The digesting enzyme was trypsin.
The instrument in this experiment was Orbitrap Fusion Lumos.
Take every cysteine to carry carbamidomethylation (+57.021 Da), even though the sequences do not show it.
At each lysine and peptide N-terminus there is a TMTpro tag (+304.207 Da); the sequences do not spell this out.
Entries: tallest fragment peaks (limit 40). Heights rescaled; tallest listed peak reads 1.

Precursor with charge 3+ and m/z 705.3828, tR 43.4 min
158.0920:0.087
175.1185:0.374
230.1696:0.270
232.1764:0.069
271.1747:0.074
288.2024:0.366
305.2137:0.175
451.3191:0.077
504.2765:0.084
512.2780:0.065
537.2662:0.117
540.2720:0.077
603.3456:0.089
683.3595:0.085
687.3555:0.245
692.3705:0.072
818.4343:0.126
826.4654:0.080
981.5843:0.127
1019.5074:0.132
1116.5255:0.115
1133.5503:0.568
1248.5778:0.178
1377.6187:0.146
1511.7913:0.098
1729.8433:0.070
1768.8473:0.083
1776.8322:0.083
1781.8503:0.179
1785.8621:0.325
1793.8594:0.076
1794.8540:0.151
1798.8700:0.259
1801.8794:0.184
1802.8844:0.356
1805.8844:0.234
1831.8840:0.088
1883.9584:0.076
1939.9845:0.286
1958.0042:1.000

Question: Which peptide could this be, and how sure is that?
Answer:
1. KEDNSNSQVSELR	99%

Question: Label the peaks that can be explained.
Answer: y10 (1133.5503), y1 (175.1185), y2 (288.2024), y11 (1248.5778), tag ion (305.2137), y12 (1377.6187), y9 (1019.5074), b3 (981.5843), y7 (818.4343), y10-NH3 (1116.5255), b8 (1511.7913), y5 (603.3456), y1-NH3 (158.0920), b7-H2O(2+) (683.3595), y4 (504.2765), y2-NH3 (271.1747), b7(2+) (692.3705)

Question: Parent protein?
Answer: EF-hand calcium-binding domain-containing protein 14 (Efcab14, Q8BGQ6), residues 350 to 362.